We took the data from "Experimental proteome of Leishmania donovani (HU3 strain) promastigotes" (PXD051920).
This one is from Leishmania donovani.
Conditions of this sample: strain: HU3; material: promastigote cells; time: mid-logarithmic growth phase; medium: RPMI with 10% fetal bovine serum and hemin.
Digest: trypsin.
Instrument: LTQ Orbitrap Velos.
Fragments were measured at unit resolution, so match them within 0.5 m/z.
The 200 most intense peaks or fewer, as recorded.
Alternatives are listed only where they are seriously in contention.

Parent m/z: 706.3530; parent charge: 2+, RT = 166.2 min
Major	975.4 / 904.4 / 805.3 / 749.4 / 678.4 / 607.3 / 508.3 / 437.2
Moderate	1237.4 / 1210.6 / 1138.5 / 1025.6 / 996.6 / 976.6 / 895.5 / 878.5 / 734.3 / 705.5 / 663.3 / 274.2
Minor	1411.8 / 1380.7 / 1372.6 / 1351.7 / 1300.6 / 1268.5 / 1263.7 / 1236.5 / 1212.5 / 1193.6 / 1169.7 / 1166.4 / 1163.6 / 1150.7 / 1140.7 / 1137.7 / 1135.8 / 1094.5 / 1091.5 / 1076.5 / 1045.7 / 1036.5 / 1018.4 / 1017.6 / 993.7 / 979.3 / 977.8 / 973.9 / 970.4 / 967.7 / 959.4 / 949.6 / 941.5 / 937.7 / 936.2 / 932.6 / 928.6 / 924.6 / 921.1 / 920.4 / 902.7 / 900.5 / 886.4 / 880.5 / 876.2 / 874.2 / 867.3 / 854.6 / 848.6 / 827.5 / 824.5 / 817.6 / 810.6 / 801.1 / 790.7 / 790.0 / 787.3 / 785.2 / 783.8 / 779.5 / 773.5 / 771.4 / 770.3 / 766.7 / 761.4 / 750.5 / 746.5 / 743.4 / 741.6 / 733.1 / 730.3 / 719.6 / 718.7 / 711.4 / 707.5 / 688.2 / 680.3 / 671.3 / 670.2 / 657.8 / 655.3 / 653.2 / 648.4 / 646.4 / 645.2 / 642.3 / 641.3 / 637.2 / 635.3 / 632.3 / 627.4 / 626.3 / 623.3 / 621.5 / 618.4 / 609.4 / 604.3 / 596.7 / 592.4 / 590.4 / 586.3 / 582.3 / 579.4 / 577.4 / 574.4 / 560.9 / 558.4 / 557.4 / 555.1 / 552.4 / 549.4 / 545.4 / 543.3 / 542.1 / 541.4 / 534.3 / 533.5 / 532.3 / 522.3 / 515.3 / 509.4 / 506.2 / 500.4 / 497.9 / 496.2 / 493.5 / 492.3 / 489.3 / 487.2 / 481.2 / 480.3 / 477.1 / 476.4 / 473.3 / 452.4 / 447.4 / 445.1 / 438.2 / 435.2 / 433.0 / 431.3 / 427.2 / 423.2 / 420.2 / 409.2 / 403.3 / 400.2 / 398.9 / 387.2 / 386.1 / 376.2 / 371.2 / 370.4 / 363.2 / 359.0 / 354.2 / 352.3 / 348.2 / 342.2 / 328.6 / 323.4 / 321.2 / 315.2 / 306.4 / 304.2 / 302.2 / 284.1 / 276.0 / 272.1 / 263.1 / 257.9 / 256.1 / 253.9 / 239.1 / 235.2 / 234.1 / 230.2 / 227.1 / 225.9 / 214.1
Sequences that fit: {"(+42.01)-SAADFEAAVAYVR": "confident"}
Modified residues: acetylation on the N-terminus | Molecular formula: C63H94N16O21 | Calculated mass: 1410.6779 Da | Intensity explained: 58% | Cleavages seen: 10 of 12
Marked peaks: y(2) 274.2, y(3) 437.2, y(4) 508.3, y(5) 607.3, y(6) 678.4, y(7) 749.4, y(8) 878.5, y(9) 1025.6, b(3) 272.1, b(4) 387.2, b(5) 534.3, b(6) 663.3, b(7) 734.3, b(8) 805.3, b(9) 904.4, b(10) 975.4, b(11) 1138.5, b(12) 1237.4, y(5)-NH3 590.4, b(8)-H2O 787.3, b(9)-H2O 886.4, y(3) isotope 438.2, y(4) isotope 509.4, y(7) isotope 750.5, b(10) isotope 976.6